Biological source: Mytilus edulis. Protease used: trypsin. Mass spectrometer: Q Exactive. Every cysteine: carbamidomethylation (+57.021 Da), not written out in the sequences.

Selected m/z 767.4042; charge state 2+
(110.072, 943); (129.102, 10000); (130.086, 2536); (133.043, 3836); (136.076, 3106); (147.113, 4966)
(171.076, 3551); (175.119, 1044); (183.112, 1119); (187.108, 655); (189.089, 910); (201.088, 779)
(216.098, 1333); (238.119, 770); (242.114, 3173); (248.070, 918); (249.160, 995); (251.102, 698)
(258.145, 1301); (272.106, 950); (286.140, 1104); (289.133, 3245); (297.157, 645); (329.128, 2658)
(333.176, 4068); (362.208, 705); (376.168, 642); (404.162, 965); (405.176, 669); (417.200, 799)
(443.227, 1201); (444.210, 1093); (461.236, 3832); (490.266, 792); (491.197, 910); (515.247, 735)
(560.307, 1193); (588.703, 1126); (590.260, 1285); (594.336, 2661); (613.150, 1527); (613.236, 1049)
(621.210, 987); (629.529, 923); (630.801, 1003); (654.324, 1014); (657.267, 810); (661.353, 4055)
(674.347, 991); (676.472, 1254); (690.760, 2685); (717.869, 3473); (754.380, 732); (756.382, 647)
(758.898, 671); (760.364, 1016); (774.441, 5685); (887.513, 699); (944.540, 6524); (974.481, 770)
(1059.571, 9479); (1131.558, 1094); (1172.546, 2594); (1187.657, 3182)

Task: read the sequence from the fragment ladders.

Charge 2+ and m/z 767.4042 put the neutral mass of the precursor at 1532.794 Da.

Starting from water plus a proton (19.018), the y series reads from the C-terminus:
y1 147.113: +128.095 = K
y ion 333.176: +186.063 = a gap that may be W, or A + D, or E + G (this step gives no order)
y ion 461.236: +128.060 = Q
y ion 560.307: +99.071 = V
y ion 661.353: +101.046 = T
y ion 774.441: +113.088 = L/I
y ion 887.513: +113.072 = L/I
y ion 944.540: +57.027 = G
y ion 1059.571: +115.031 = D
y ion 1187.657: +128.086 = K
Between the last y ion and the whole peptide (MH+): 346.14 = a gap, not read here

The b ladder begins at 1.007 (a proton) and is read from the N-terminus:
b2 187.108: +186.101 = a gap that may be S + V (this step gives no order)
b ion 590.260: +403.152 = a gap, not read here
b ion 760.364: +170.104 = a gap that may be A + V, or G + L/I (this step gives no order)
b ion 974.481: +214.117 = a gap that may be L/I + T (this step gives no order)

From b 187.108, y 1187.657 and the neutral mass: 160.04 = C(+57.02)

That gives [186.101]CKDGLLTVQ[186.063]K; these steps do not settle the rest. L is written for L/I.

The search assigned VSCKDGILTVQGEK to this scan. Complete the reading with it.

- VS: calculated 186.100, observed 186.101
- GE: calculated 186.064, observed 186.063
The peptide's calculated mass is 1532.787 Da.

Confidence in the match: 99%
Fragment assignments: 129.102: y1-H2O, 130.086: y1-NH3, 133.043: imm. C(cam), 147.113: y1, 187.108: b2, 248.070: int SC, 258.145: y2-H2O, 286.140: int DGI, 289.133: int CK, 329.128: b3-H2O, 333.176: y3, 404.162: int CKD, 443.227: y4-H2O, 444.210: y4-NH3, 461.236: y4, 560.307: y5, 590.260: b5, 594.336: y11^2, 661.353: y6, 674.347: y12^2, 717.869: y13^2, 758.898: prec-NH3^2, 760.364: b7, 774.441: y7, 887.513: y8, 944.540: y9, 974.481: b9, 1059.571: y10, 1187.657: y11